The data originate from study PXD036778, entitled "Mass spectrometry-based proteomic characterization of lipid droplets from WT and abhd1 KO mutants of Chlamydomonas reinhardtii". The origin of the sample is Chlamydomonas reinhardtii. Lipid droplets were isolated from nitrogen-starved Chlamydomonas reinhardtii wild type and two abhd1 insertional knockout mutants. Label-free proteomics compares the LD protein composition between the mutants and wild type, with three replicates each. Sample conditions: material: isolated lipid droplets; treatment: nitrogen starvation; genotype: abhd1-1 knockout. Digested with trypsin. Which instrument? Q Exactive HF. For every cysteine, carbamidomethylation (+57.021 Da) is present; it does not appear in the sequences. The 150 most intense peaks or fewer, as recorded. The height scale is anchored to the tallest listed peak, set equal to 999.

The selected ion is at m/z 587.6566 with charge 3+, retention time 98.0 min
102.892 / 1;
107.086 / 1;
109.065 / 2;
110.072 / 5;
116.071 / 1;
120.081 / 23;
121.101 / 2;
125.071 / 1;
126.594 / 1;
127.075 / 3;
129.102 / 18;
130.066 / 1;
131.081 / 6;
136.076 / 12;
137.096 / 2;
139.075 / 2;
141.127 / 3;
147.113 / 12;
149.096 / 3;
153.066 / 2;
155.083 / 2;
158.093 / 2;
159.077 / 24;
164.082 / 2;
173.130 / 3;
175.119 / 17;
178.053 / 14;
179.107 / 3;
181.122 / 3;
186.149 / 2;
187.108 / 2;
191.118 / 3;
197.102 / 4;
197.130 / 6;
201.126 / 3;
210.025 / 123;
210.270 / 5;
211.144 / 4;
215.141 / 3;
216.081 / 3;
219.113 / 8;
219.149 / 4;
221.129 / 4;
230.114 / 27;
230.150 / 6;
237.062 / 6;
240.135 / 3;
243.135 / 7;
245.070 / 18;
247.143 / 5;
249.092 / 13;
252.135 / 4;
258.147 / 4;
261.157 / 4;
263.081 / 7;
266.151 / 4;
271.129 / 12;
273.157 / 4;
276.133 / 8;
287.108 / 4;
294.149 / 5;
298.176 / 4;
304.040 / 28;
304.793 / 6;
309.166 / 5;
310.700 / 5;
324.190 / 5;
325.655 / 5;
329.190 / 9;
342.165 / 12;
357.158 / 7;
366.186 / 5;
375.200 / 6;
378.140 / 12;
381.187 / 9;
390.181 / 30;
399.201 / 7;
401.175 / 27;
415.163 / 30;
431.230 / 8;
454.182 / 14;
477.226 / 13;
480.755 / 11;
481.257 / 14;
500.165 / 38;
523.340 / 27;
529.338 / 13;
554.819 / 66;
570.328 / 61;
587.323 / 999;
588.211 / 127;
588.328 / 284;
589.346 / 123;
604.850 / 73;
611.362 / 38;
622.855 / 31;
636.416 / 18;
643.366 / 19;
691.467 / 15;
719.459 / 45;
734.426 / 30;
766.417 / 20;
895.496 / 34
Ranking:
#1 TGAFVLGRPVLPVCM(+15.99)K | 99%
Elemental formula: C79H133N21O20S2 | Share of listed intensity explained: 15% | Cleavages seen: 8 of 15 | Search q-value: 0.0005 | Protein match: Phospholipid/glycerol acyltransferase domain-containing protein (CHLRE_05g248150v5, A0A2K3DS05) | Residues: 240-255 | Organism: Chlamydomonas reinhardtii | Order not shown by the fragments: T1-G2, F4-V5, G7-L11, P12-V13
Annotated peaks: 147.113: y1, 294.149: y2, 454.182: y3, 325.655: y5²⁺, 643.366: y11²⁺, 766.417: y13²⁺, 159.077: b2, 230.114: b3, 589.346: b6, 734.426: b14²⁺, 129.102: y1-H2O, 230.150: y2-CH4SO, 390.181: y3-CH4SO, 611.362: y11-CH4SO²⁺, 131.081: a2, 276.133: internal GAF, 357.158: internal PVC, 120.081: imm. F